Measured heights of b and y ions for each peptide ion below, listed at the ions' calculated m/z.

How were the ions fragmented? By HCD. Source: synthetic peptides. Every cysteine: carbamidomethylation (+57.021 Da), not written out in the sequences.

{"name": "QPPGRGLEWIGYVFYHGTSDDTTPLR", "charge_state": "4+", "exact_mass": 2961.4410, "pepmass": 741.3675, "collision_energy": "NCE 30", "peakList": [[175.119, 6, "y1"], [226.119, 2, "b2"], [385.256, 11, "y3"], [486.303, 4, "y4"], [503.246, 5, "y9^2+"], [587.351, 15, "y5"], [591.281, 3, "y15^3+"], [600.286, 28, "y11^2+"], [647.983, 3, "y17^3+"], [681.818, 12, "y12^2+"], [702.378, 8, "y6"], [755.352, 22, "y13^2+"], [804.886, 22, "y14^2+"], [817.405, 6, "y7"], [835.442, 3, "b8"], [886.418, 15, "y15^2+"], [904.437, 9, "y8"], [913.117, 32, "y24^3+"], [914.929, 100, "y16^2+"], [971.471, 15, "y17^2+"], [1005.485, 31, "y9"], [1062.506, 36, "y10"], [1064.510, 8, "y18^2+"], [1199.565, 14, "y11"], [1362.628, 5, "y12"], [1509.697, 3, "y13"]]}

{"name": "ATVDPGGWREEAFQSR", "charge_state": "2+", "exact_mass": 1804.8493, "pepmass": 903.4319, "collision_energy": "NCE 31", "peakList": [[173.092, 1, "b2"], [175.119, 1, "y1"], [262.151, 1, "y2"], [387.187, 1, "b4"], [390.210, 1, "y3"], [537.278, 1, "y4"], [604.794, 1, "y9^2+"], [608.315, 2, "y5"], [633.305, 1, "y10^2+"], [710.342, 100, "y12^2+"], [737.358, 1, "y6"], [767.855, 1, "y13^2+"], [784.362, 1, "b8"], [866.400, 1, "y7"], [1069.506, 1, "b10"], [1198.549, 1, "b11"], [1269.586, 1, "b12"]]}

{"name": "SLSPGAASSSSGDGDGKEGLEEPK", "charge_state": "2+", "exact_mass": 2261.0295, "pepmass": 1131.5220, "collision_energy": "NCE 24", "peakList": [[201.123, 2, "b2"], [244.166, 30, "y2"], [373.208, 8, "y3"], [502.251, 5, "y4"], [513.267, 5, "b6"], [584.304, 8, "b7"], [671.336, 3, "b8"], [672.356, 8, "y6"], [801.399, 4, "y7"], [839.874, 4, "y17^2+"], [845.400, 5, "b10"], [875.392, 4, "y18^2+"], [986.515, 19, "y9"], [987.948, 100, "y21^2+"], [1009.943, 3, "b22^2+"], [1031.464, 50, "y22^2+"], [1104.480, 13, "b13"], [1158.564, 19, "y11"], [1276.529, 9, "b15"], [1417.644, 3, "y14"], [1504.676, 3, "y15"], [1591.708, 8, "y16"], [1678.740, 11, "y17"], [1749.777, 4, "y18"]]}